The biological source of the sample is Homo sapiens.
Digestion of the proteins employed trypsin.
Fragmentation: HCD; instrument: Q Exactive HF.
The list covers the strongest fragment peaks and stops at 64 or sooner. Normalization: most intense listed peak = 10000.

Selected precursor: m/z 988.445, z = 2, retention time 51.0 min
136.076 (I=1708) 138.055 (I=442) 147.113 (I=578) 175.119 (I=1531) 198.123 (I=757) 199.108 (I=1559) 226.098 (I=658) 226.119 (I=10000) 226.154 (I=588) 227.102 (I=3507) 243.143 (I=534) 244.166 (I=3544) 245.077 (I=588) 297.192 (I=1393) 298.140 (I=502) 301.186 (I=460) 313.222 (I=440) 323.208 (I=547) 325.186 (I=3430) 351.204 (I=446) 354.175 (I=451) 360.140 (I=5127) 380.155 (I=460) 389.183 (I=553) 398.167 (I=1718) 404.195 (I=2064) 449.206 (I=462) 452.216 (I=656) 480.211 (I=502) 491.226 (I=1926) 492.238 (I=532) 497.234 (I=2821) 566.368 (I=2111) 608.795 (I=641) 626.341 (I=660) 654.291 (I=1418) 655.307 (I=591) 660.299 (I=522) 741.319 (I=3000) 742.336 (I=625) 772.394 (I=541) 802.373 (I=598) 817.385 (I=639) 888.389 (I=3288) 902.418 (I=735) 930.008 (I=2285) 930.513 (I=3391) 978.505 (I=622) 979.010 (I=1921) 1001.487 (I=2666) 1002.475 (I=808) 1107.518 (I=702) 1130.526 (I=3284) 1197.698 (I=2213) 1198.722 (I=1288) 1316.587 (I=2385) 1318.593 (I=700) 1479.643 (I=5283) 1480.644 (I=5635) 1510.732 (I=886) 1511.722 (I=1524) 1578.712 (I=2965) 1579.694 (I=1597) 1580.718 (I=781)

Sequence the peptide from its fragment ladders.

Precursor m/z 988.445, charge 2+, neutral mass 1974.875 Da.

From a start of water plus a proton (19.018), the y ions read from the C-terminal end:
y1 147.113: +128.095 = K
y2 244.166: +97.053 = P
y3 404.195: +160.029 = C(+57.02)
y4 491.226: +87.031 = S
y5 654.291: +163.065 = Y
y6 741.319: +87.028 = S
y7 888.389: +147.070 = F
y9 1130.526: +242.137 = a gap consistent with E + L/I, or K + N
y10 1316.587: +186.061 = E(+57.02)
y11 1479.643: +163.056 = Y
y12 1578.712: +99.069 = V
From the last y ion to the whole peptide (MH+): 397.17 = a gap (residues unknown)

b series, reading in from the N-terminus, initial value a proton (1.007):
b 398.167: +397.160 = a gap (residues unknown)
b 497.234: +99.067 = V
b 660.299: +163.065 = Y

From these steps alone: <gap 397.160>VYE(+57.02)<gap 242.137>FSYSC(+57.02)PK.

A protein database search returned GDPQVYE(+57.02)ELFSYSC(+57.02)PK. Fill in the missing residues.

GDPQ accounts for the 397.160 gap (calc. 397.160).
EL accounts for the 242.137 gap (calc. 242.127).
The peptide's calculated mass is 1974.867 Da.

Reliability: 0.85
Matched peaks: imm Y at 136.076; y1 at 147.113; y2-18 at 226.154; y2 at 244.166; internal PQV at 325.186; b4-18 at 380.155; b4 at 398.167; y3 at 404.195; internal VYE(+57.02) at 449.206; b5-17 at 480.211; y4 at 491.226; y8-18^2 at 492.238; b5 at 497.234; y5 at 654.291; b6 at 660.299; y6 at 741.319; y7 at 888.389; y14^2 at 902.418; y9 at 1130.526; y10 at 1316.587; y11 at 1479.643; y11 13C at 1480.644; y12 at 1578.712